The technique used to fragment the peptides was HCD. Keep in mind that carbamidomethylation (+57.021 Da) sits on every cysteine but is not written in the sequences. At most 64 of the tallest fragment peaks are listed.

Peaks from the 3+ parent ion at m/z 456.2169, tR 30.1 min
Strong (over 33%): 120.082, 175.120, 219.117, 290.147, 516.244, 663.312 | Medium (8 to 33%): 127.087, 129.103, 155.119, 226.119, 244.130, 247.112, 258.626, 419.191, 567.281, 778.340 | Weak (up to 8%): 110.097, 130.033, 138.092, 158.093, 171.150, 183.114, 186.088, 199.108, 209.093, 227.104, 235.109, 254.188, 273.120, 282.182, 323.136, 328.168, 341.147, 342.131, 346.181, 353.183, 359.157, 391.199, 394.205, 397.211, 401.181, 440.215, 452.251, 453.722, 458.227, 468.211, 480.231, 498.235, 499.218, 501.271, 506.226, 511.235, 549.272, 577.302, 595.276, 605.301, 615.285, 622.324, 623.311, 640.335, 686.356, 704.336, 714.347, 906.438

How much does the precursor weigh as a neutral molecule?
1365.629 Da, the result of (m/z minus 1.00728) times 3.

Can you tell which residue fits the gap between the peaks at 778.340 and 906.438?
The gap amounts to 128.098; the matching residue is lysine (K) at residue mass 128.095.

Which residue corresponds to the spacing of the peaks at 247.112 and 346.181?
The peaks are 99.069 apart, matching valine (V) with residue mass 99.068.

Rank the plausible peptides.
M[Oxidation]VVDKDFPEDR
Posterior probability: 99%

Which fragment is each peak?
y1 = 175.120, y2 = 290.147, y3 = 419.191, y4 = 516.244, y4(2+) = 258.626, y5 = 663.312, y6 = 778.340, y7 = 906.438, y7(2+) = 453.722, y8(2+) = 511.235, b2 = 247.112, b3 = 346.181, b6 = 704.336, y1-17 = 158.093, y2-17 = 273.120, y3-18 = 401.181, y4-18 = 498.235, y4-17 = 499.218, b2-64 = 183.114, b3-64 = 282.182, b3-18 = 328.168, b4-64 = 397.211, b6-64 = 640.335, a2 = 219.117, internal-PE-28 = 199.108, internal-PE-18 = 209.093, internal-PE = 227.104, internal-DK = 244.130, internal-PED = 342.131, internal-DKD = 359.157, internal-KDF = 391.199, internal-VDKD = 458.227, internal-DKDF = 506.226, Imm-F = 120.082

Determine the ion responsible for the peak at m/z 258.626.
m/z 258.626 is identified as y4(2+), representing the last 4 residues (PEDR), charge 2+.

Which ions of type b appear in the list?
b2, b3 and b6.

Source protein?
Odorant-binding protein 2a (OBP2A, Q9NY56), residues 34 to 44; it is shared, with other genes numbering 1.